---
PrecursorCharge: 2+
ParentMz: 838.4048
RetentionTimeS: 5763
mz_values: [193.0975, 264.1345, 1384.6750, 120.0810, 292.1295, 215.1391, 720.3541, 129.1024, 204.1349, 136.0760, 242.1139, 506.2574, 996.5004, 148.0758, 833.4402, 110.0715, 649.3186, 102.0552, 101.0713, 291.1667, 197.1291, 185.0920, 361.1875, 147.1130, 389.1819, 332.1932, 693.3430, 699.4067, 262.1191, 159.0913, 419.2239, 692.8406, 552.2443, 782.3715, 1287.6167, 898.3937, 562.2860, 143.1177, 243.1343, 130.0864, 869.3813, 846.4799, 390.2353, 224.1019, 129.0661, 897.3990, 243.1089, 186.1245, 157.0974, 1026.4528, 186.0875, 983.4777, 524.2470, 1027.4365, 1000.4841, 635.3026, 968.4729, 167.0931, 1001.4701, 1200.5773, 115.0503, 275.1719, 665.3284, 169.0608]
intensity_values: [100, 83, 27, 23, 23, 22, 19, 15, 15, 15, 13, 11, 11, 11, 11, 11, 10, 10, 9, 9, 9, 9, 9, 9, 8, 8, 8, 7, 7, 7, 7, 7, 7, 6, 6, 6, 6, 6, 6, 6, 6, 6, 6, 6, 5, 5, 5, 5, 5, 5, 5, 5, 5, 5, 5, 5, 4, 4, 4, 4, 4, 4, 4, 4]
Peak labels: {"120.08": "immonium F", "129.10": "y1-H2O", "130.09": "y1-NH3", "136.08": "immonium Y", "147.11": "y1", "157.10": "int(PS-CO)", "185.09": "int(PS)", "186.12": "y2-H2O", "193.10": "a1", "204.13": "y2", "224.10": "int(PSG-H2O)", "242.11": "int(PSG)", "264.13": "a2", "291.17": "y3", "292.13": "b2", "361.19": "a3", "389.18": "b3", "390.24": "y4", "552.24": "int(PSGFY)", "562.29": "y6", "649.32": "y7", "665.33": "int(PSGFYI)", "692.84": "y14²⁺", "693.34": "y14²⁺ 13C", "720.35": "y8", "833.44": "y9", "996.50": "y10", "1287.62": "y13", "1384.68": "y14"}
Best hit: (cam)-YAPSGFYIASGDVSGK (more likely than not, 70%); else other (less likely, 30%)
Precursor neutral mass: 1674.795 Da

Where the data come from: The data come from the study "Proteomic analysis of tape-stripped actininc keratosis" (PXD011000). Organism of origin: Homo sapiens. The study evaluates tape stripping of the stratum corneum as a non-invasive way to profile the skin proteome in actinic keratosis. Tape strips from lesional and normal skin of five patients were analysed by label-free LC-MS/MS, each in two technical replicate injections. Protein digestion was performed with trypsin. Run on Q Exactive, fragmented with HCD.